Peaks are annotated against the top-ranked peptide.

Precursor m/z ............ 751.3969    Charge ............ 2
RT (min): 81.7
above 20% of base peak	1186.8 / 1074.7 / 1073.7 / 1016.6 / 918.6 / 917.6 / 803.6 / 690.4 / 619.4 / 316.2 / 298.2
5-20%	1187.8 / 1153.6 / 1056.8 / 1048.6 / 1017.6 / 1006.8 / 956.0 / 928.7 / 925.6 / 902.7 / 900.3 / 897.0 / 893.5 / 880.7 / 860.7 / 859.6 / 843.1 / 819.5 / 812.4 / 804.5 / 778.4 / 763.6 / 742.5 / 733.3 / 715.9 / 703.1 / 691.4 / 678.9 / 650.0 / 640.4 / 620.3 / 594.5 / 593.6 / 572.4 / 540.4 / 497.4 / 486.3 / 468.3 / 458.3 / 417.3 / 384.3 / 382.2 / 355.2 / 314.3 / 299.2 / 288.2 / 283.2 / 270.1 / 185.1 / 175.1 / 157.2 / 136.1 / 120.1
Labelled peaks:
mz,ion
417.3,y3 +ELR
619.4,y5 +SD
690.4,y6 +A
803.6,y7 +I
917.6,y8 +N
1016.6,y9 +V
1073.7,y10 +G
1186.8,y11 +L
316.2,b3 +DSI
486.3,b5 +LG
812.4,b8 +VNI
157.2,y1-H2O
185.1,b2-H2O
298.2,b3-H2O
468.3,b5-H2O
458.3,a5
175.1,a2 or y1
288.2,y2 or a3
742.5,p-H2O++
620.3,y5 M+1
691.4,y6 M+1
804.5,y7 M+1
918.6,y8 M+1
1017.6,y9 M+1
1074.7,y10 M+1
1187.8,y11 M+1
ID: DSILGVNIASDELR (secure)
Formula: C63H108N18O24 | Mass error: +0.6 ppm | Explained intensity: 68% | Backbone bonds with an ion: 8 of 13 | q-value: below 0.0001 | Organism: Toxoplasma gondii | Residues the ladder does not order: D1-I3, S10-D11, E12-R14

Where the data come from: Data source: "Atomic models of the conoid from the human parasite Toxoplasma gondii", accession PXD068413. The sample material stems from Toxoplasma gondii. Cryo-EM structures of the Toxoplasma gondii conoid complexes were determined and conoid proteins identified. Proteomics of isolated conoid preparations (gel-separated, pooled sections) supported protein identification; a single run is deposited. Proteolysis: trypsin. Measured on Orbitrap Eclipse. Fragments were measured at unit resolution, so match them within 0.5 m/z.